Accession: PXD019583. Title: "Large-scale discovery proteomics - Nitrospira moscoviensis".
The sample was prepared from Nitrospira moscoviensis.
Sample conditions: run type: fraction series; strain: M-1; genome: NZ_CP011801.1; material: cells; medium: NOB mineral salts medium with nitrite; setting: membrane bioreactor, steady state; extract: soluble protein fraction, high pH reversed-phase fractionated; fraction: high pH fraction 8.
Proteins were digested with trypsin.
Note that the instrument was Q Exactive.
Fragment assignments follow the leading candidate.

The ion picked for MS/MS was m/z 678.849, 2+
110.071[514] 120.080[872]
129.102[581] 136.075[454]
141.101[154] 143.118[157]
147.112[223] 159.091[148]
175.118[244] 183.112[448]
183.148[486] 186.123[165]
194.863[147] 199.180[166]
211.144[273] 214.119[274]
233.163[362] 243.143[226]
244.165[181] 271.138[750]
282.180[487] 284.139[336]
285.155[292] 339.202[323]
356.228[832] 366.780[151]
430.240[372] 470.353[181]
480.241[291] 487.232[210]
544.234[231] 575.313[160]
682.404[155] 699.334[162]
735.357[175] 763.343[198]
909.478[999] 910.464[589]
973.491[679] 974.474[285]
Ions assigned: y(1)-H2O = 129.10, y(1) = 147.11, imm(W) = 159.09, a(3) = 186.12, b(3) = 214.12, a(4) = 243.14, b(4) = 271.14, y(3) = 430.24, y(6) = 763.34, y(8)-CH4SO = 909.48, y(8) = 973.49
Suggested sequence: GGVGLPIEGM(ox)PWK (very strong)
Molecular formula: C62H97N15O17S; Calculated monoisotopic mass: 1355.6908 Da; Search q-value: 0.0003; Protein: Putative Cytochrome c (NITMOv2_0739, A0A0K2G8B3); Position in protein: 193-205; Protein's organism: Nitrospira moscoviensis; Neutral mass: 1355.683 Da; Order not fixed by the main ion series: G1-V3, P6-I7, E8-M10, P11-W12